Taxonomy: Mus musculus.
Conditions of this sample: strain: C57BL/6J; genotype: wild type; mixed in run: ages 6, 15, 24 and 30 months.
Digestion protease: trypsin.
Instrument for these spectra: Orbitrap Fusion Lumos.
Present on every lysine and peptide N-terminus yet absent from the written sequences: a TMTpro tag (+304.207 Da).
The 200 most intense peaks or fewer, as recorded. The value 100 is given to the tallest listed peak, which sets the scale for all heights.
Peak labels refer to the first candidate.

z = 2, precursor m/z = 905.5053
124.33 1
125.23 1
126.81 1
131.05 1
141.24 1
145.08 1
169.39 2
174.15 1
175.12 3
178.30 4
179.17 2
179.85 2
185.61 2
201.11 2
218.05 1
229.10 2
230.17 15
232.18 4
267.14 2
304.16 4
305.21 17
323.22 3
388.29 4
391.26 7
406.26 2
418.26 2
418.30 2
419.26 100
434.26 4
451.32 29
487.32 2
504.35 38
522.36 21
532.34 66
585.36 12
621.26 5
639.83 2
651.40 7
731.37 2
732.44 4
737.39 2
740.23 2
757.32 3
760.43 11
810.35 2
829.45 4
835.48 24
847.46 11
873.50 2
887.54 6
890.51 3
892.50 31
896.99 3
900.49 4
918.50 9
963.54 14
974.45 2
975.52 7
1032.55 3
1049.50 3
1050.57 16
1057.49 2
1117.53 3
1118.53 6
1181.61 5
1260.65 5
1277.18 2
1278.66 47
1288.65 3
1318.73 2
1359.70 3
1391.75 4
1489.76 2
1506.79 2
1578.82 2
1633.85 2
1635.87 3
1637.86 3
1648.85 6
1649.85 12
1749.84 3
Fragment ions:
y1: 451.32
y2: 522.36
y3: 651.40
y5: 835.48
y6: 892.50
y7: 963.54
y8: 1050.57
y9: 1181.61
y10: 1278.66
y10^2: 639.83
y11: 1391.75
b1: 419.26
b2: 532.34
b4: 760.43
b5: 847.46
b6: 918.50
b7: 975.52
b10: 1288.65
y10-H2O: 1260.65
b5-H2O: 829.45
b6-H2O: 900.49
a1: 391.26
a2: 504.35
a4: 732.44
a6: 890.51
p-NH3^2: 896.99
int(PM-CO): 201.11
int(PM): 229.10
cleaved tag: 305.21
Suggested sequence: NIPMSAGPSEAK
Chance of being right: 99%
Competing matches: n/a
Modifications: only the fixed ones
Chemical formula: C66[13C]14H134N16[15N]4O24S
Precursor mass error: +0.5 ppm
Matched intensity: 75%
Bond coverage: 10 of 11
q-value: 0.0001
Neutral mass: 1808.996 Da